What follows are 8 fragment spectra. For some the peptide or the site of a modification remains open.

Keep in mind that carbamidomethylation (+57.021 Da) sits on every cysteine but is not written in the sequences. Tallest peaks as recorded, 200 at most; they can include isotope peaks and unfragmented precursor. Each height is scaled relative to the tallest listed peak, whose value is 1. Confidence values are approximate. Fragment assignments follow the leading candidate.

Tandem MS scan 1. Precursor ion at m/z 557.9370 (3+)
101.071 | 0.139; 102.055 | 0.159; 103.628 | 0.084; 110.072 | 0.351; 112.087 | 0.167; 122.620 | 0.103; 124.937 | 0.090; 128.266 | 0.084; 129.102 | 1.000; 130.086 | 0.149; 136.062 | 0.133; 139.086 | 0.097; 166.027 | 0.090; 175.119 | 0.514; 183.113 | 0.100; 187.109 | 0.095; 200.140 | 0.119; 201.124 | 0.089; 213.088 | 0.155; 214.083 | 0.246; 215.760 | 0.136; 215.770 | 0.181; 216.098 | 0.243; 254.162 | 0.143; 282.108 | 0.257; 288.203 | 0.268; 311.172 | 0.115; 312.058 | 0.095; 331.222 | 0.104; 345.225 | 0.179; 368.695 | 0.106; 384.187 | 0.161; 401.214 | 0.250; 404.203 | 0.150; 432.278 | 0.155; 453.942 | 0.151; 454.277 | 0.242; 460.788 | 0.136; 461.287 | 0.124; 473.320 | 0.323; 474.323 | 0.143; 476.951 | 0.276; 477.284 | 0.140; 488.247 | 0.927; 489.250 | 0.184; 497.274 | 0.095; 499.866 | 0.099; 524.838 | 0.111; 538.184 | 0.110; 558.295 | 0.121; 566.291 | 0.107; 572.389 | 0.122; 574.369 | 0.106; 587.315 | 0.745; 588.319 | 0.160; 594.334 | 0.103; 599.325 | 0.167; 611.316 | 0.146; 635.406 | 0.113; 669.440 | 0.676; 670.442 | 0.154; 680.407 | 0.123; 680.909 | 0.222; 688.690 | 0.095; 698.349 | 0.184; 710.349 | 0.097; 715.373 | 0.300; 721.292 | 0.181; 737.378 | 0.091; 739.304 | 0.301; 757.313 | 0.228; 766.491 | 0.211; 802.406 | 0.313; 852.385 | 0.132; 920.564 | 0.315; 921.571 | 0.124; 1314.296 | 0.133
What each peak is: 175.119: y1+ +R; 401.214: y3+ +PE; 488.247: y4+ +S; 587.315: y5+ +V; 715.373: y6+ +Q; 802.406: y7+ +S; 757.313: b7+; 384.187: y3-NH3+; 698.349: y6-NH3+; 739.304: b7-H2O+; 852.385: b8-H2O+; 101.071: imm(Q); 102.055: imm(E); 112.087: imm(R-NH3); 489.250: y4+ 13C; 588.319: y5+ 13C
Proposed sequence: KTSS[Phospho]VSSISQVSPER, very weak; KTSSVS[Phospho]SISQVSPER, very weak; KTS[Phospho]SVSSISQVSPER, very weak; KT[Phospho]SSVSSISQVSPER, very weak
Positional isomers that this scan does not fully resolve.

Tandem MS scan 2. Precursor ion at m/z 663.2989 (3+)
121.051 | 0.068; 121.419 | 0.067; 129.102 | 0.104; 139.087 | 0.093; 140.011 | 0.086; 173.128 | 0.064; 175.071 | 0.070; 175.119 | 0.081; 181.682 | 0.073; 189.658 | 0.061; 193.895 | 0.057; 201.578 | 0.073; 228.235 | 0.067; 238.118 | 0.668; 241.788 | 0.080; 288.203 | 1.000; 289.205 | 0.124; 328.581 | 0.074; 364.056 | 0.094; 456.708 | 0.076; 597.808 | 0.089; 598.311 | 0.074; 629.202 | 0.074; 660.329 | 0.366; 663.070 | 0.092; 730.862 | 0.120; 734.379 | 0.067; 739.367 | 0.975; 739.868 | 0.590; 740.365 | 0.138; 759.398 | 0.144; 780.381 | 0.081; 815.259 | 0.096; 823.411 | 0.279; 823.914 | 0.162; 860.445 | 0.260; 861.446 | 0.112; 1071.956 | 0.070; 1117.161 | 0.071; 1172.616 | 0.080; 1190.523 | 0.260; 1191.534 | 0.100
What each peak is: no assignments
Proposed sequence: no reliable match

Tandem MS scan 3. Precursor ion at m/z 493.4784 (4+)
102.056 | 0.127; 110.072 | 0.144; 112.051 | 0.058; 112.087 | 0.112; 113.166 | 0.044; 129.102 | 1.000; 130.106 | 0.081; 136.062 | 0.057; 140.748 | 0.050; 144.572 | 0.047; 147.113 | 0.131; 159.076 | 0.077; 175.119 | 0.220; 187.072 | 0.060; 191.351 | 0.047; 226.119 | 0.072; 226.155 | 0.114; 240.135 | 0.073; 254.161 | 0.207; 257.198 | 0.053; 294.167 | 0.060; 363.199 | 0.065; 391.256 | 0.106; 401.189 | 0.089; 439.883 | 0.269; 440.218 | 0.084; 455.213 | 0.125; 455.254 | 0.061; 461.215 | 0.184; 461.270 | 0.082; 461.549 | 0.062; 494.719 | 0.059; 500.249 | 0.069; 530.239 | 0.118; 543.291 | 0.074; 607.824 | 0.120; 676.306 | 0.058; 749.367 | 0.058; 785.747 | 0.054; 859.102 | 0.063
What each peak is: no assignments
Proposed sequence: none found

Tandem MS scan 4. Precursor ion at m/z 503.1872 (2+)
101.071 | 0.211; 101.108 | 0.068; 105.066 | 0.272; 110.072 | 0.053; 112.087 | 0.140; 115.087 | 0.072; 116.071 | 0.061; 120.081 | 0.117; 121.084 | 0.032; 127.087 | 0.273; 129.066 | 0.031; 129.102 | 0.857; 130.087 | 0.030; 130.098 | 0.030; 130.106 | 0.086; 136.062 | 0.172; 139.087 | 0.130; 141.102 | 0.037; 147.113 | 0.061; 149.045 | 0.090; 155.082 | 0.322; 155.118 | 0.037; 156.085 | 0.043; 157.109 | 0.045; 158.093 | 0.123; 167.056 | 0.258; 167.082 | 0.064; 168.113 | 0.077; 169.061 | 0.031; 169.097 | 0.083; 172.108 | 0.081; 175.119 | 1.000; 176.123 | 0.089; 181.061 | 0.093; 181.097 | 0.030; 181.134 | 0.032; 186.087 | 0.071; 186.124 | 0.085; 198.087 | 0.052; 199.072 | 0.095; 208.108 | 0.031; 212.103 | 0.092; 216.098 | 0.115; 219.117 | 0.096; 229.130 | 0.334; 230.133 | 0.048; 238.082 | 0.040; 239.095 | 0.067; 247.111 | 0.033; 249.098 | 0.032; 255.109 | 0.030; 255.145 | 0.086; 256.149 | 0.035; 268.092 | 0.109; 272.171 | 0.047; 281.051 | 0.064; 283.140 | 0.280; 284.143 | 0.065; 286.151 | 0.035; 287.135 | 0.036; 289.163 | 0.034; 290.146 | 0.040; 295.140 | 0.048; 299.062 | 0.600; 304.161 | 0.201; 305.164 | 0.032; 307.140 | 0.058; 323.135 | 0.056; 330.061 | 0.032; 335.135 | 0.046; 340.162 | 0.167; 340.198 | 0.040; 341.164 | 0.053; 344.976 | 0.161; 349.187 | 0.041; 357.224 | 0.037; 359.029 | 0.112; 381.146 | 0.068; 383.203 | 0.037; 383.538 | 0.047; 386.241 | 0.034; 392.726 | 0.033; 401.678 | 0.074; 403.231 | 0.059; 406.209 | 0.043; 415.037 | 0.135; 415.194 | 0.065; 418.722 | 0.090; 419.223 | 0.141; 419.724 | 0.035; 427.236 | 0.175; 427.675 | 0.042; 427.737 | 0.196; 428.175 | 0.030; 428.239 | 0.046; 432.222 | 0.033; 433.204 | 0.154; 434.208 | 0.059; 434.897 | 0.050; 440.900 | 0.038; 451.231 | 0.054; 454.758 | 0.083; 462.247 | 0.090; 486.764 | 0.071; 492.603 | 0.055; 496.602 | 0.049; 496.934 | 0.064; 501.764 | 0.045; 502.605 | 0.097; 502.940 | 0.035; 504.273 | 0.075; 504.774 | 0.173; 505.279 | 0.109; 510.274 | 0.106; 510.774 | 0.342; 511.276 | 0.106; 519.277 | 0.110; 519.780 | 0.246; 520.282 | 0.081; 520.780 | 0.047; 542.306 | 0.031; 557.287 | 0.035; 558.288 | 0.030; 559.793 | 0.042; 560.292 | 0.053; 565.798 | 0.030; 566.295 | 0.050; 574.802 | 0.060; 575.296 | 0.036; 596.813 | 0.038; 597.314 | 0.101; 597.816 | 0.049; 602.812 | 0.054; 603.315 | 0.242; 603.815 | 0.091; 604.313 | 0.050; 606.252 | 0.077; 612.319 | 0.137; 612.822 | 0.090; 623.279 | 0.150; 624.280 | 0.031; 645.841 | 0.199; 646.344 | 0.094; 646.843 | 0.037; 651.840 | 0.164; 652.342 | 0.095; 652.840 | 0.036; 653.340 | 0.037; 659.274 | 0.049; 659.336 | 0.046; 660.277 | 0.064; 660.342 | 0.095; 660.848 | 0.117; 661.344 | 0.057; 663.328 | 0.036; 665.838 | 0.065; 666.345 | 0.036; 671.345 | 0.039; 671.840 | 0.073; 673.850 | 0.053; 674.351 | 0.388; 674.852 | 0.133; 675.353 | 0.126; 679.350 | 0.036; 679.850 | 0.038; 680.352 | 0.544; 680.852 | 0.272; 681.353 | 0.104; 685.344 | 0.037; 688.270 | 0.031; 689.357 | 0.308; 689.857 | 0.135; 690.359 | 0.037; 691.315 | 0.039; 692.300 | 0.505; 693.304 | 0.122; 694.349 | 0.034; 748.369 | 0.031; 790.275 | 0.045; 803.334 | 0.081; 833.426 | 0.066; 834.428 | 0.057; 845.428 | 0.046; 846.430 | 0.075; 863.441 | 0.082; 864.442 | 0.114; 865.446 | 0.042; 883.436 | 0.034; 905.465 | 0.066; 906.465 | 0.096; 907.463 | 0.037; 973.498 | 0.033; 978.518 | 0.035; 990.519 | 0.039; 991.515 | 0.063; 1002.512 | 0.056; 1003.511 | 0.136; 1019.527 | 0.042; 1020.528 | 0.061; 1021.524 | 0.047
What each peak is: no assignments
Proposed sequence: none found

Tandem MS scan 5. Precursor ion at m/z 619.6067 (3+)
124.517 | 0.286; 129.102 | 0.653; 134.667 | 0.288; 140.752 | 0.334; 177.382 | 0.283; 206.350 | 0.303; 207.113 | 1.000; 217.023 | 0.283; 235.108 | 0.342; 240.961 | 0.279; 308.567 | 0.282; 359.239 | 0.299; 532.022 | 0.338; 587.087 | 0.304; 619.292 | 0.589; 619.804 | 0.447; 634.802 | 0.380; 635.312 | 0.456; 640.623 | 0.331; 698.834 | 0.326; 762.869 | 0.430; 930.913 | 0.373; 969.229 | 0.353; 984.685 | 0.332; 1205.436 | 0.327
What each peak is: no assignments
Proposed sequence: unidentified

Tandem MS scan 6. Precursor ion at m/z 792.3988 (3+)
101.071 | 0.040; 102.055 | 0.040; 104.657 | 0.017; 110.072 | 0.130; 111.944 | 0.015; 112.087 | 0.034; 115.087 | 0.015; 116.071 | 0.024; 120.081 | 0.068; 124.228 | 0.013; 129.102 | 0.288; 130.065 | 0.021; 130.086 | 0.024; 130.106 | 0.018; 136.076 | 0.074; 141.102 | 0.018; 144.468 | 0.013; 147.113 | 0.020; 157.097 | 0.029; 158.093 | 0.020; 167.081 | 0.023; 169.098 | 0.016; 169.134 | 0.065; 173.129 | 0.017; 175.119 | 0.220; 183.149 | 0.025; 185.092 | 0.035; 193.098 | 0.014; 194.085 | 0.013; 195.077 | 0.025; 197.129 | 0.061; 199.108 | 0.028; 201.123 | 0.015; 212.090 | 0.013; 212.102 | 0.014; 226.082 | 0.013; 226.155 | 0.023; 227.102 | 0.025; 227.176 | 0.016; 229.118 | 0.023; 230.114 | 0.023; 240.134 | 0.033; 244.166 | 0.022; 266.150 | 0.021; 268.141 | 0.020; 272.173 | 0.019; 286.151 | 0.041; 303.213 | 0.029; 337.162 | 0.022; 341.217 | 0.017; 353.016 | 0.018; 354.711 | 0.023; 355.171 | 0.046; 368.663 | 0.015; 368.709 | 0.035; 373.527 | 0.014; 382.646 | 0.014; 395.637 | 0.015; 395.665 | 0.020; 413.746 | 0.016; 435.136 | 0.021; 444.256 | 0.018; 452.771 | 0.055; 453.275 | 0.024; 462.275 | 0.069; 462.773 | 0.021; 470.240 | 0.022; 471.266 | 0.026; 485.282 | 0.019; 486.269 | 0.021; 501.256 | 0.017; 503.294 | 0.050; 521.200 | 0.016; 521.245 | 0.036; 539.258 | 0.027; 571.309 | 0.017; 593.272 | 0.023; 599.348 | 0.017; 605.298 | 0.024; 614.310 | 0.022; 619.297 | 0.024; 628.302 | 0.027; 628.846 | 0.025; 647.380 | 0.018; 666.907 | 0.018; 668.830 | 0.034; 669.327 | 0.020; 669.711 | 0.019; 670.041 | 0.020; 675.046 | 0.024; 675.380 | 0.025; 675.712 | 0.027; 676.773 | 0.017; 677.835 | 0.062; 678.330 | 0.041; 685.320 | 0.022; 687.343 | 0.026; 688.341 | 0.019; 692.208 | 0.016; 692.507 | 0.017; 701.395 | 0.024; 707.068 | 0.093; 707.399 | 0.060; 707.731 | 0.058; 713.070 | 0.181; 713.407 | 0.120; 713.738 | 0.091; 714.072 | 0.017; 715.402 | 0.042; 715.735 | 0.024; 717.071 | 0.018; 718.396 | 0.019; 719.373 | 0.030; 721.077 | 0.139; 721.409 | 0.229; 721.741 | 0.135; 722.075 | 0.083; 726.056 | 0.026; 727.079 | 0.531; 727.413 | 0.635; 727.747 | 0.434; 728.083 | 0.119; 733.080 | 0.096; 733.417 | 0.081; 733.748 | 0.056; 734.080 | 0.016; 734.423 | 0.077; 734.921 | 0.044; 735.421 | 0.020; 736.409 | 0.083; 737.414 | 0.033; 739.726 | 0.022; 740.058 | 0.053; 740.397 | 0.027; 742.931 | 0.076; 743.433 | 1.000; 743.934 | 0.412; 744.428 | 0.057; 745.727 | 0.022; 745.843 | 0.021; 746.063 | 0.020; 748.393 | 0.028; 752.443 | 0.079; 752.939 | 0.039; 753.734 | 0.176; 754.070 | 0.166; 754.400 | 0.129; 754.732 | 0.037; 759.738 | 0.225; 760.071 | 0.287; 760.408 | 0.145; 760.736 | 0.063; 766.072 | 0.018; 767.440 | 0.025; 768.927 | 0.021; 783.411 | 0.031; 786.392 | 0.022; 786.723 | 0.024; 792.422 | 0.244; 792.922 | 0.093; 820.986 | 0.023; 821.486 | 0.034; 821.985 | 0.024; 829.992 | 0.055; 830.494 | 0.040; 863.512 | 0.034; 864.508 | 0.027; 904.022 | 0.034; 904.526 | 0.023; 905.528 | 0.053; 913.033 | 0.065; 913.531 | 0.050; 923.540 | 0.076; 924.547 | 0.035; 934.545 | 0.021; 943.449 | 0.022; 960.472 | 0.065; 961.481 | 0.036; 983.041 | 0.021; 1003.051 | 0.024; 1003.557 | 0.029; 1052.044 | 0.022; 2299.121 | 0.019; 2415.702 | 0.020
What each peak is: no assignments
Proposed sequence: unidentified

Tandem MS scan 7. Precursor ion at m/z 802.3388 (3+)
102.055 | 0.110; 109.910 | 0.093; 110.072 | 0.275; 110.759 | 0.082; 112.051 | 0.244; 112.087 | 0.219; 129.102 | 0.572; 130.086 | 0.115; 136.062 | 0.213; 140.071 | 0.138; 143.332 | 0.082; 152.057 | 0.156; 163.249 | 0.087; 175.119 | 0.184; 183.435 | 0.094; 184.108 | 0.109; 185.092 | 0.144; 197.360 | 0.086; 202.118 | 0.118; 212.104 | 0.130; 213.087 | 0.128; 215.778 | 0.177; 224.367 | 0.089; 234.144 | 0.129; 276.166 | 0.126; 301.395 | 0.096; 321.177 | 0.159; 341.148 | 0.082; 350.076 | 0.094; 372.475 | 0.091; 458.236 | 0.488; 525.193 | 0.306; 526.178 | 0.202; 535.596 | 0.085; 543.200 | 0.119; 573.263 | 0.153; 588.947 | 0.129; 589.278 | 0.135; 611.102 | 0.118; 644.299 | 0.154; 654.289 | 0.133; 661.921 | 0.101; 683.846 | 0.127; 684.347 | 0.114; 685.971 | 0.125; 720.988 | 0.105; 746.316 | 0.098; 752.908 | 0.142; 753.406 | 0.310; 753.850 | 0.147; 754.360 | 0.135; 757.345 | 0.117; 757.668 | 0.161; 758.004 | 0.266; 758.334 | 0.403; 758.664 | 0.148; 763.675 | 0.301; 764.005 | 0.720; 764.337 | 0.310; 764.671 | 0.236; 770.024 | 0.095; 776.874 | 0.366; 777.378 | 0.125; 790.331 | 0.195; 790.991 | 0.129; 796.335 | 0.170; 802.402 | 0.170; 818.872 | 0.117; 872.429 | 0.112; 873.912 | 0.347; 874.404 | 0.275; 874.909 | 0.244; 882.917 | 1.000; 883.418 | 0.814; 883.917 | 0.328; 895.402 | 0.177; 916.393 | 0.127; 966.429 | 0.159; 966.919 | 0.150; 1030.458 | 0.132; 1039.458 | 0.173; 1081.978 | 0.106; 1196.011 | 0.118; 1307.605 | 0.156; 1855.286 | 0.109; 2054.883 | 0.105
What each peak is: 234.144: y2+ +SK; 321.177: y3+ +S; 458.236: y4+ +H; 573.263: y5+ +D; 644.299: y6+ +A; 895.402: y8+ +NH; 683.846: y12++; 776.874: y14++ +AD; 882.917: y16++ +PD; 129.102: y1-H2O+; 130.086: y1-NH3+; 873.912: y16-H2O++; 1039.458: y19-H3PO4++; 212.104: b2-H2O+; 213.087: b2-NH3+; 341.148: b3-H2O+; 543.200: b5-H3PO4+; 202.118: a2+; 796.335: parent-H2O+++; 102.055: imm(E); 110.072: imm(H); 112.087: imm(R-NH3); 684.347: y12++ 13C; 777.378: y14++ 13C; 874.404: y16-H2O++ 13C; 874.909: y16-H2O++ 13C2; 883.418: y16++ 13C; 883.917: y16++ 13C2
Proposed sequence: QTES[Phospho]DPDADRTTLNHADHSSK, strong; QT[Phospho]ESDPDADRTTLNHADHSSK, very weak
Positional isomers that this scan does not fully resolve.
Modified residues: phosphorylation on S4; Share of listed intensity explained: 44%; Order not shown by the fragments: Q1-D5, P6-D7, A8-D9, R10-L13, N14-H15, S20-K21

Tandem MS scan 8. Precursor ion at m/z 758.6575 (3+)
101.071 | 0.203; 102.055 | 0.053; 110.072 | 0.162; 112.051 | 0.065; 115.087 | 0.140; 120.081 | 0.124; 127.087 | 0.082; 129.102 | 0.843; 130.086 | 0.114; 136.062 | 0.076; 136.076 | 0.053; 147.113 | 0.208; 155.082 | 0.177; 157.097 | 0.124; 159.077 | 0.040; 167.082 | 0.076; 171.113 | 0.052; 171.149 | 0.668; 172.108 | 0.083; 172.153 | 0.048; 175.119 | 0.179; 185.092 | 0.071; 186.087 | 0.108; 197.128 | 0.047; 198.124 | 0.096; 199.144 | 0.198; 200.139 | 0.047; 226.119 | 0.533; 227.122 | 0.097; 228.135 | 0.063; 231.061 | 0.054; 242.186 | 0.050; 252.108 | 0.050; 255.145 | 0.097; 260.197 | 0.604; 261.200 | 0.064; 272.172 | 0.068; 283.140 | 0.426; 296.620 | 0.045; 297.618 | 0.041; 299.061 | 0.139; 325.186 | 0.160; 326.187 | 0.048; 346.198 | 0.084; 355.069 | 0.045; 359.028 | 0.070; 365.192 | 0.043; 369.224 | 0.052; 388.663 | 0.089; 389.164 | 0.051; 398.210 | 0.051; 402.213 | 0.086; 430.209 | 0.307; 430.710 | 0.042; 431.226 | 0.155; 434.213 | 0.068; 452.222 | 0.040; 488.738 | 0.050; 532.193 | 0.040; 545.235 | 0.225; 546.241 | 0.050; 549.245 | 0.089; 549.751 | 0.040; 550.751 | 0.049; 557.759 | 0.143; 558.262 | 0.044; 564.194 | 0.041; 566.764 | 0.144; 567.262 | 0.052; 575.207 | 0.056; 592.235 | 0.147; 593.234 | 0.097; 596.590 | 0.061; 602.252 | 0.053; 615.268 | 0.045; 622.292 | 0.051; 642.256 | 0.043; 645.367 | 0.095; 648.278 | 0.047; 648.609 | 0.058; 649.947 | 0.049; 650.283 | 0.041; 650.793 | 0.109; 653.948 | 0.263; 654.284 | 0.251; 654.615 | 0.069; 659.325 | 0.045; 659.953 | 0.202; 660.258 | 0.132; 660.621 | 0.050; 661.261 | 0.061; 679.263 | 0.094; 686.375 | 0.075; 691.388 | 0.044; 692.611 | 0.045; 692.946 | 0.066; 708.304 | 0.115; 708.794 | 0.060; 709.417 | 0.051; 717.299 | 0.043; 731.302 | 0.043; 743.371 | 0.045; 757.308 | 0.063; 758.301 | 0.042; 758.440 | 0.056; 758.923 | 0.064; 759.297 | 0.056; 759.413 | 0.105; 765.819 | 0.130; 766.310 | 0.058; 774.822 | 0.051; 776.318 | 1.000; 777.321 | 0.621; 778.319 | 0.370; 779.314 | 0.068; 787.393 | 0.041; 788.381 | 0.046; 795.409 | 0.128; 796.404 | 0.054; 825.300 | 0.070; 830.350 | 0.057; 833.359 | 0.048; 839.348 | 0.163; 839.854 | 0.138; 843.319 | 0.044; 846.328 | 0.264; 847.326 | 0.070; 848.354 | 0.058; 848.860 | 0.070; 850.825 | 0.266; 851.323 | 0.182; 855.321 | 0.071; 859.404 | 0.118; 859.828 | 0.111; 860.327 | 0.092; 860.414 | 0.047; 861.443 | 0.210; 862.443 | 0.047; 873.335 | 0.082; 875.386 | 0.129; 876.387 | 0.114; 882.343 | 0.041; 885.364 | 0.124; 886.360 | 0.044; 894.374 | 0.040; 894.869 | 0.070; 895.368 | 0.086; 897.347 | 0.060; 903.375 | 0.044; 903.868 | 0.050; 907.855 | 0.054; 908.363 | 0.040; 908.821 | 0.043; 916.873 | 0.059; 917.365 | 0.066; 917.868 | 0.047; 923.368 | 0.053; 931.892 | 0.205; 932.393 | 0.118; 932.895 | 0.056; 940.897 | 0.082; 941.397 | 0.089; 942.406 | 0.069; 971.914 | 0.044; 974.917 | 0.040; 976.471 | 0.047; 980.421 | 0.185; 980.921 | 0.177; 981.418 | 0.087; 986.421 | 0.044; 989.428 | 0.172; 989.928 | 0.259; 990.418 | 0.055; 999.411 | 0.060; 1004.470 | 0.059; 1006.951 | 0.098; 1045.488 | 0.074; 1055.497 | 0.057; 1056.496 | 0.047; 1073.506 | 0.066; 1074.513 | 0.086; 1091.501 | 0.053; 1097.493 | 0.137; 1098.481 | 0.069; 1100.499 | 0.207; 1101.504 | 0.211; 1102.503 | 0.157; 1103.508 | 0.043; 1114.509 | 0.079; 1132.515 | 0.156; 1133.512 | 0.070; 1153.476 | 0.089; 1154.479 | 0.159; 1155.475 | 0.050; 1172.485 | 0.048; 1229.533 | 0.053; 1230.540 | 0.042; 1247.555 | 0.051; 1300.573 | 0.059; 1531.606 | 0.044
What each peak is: 147.113: y1+ +K; 260.197: y2+ +L; 645.367: y5+ +NRD; 861.443: y7+ +SE; 431.226: y7++; 976.471: y8+ +D; 488.738: y8++; 1531.606: y13+; 897.347: y15++ +FD; 660.258: y17+++ +GQ; 692.611: y18+++ +P; 199.144: b2+ +VV; 743.371: b7+; 129.102: y1-H2O+; 130.086: y1-NH3+; 242.186: y2-H2O+; 1045.488: y9-H3PO4+; 1132.515: y10-H3PO4+; 566.764: y10-H3PO4++; 1247.555: y11-H3PO4+; 774.822: y14-H3PO4++; 848.354: y15-H3PO4++; 940.897: y17-H3PO4++; 989.428: y18-H3PO4++; 171.149: a2+; 283.140: internal PGQ; 430.209: internal PGQF; 545.235: internal PGQFD; 101.071: imm(Q); 102.055: imm(E); 120.081: imm(F); 172.153: a2+ 13C; 261.200: y2+ 13C; 546.241: internal PGQFD 13C; 567.262: y10-H3PO4++ 13C; 692.946: y18+++ 13C; 848.860: y15-H3PO4++ 13C; 862.443: y7+ 13C; 941.397: y17-H3PO4++ 13C; 989.928: y18-H3PO4++ 13C; 990.418: y18-H3PO4++ 13C2; 1133.512: y10-H3PO4+ 13C
Proposed sequence: VVPGQFDDADSS[Phospho]DSENRDLK, moderate; VVPGQFDDADS[Phospho]SDSENRDLK, very weak
Positional isomers that this scan does not fully resolve.

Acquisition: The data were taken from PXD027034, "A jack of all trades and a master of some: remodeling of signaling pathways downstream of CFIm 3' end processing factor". The sample originates from Homo sapiens. Data were collected on Q Exactive HF.